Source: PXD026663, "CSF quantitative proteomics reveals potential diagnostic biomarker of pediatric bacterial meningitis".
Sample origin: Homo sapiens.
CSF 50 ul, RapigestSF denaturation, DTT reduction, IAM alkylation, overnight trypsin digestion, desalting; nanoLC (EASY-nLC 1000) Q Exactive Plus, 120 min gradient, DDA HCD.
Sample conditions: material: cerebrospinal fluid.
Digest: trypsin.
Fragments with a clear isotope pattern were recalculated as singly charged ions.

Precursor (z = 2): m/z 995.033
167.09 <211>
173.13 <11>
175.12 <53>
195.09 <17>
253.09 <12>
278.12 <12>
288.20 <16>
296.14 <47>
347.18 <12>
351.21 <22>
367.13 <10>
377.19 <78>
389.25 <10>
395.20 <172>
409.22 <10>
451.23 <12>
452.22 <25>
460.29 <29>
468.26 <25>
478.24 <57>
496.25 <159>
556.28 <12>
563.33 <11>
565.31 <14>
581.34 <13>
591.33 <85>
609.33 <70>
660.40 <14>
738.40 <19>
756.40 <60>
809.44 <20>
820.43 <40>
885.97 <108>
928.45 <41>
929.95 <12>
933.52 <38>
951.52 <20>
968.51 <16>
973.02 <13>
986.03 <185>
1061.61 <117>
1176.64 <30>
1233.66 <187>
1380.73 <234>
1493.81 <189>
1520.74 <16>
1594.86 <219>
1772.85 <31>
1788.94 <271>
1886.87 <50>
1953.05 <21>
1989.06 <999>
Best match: SLH(+57.02)TLFGDKLC(+57.02)TVATLR
Estimated confidence: more likely than not, 65%
Also possible: (+57.02)-SLHTLFGDKLC(+57.02)TVATLR [less likely, 20%]
From protein: Albumin (ALB, P02768)
Peak annotations, taking the likeliest candidate:
y1 175.12
y2 288.20
y3 389.25
y4 460.29
y6 660.40
y7 820.43
y8 933.52
y9 1061.61
y10 1176.64
y11 1233.66
y12 1380.73
y13 1493.81
y14 1594.86
y15 1788.94
y16^2 951.52
b3 395.20
b4 496.25
b5 609.33
b6 756.40
b8 928.45
y15-18^2 885.97
b3-18 377.19
b4-18 478.24
b5-18 591.33
b6-18 738.40
a2 173.13
a4 468.26
a5 581.34
p-18^2 986.03
p 1989.06
int H(+57.02)T-18 278.12
int H(+57.02)T 296.14
int LH(+57.02)T 409.22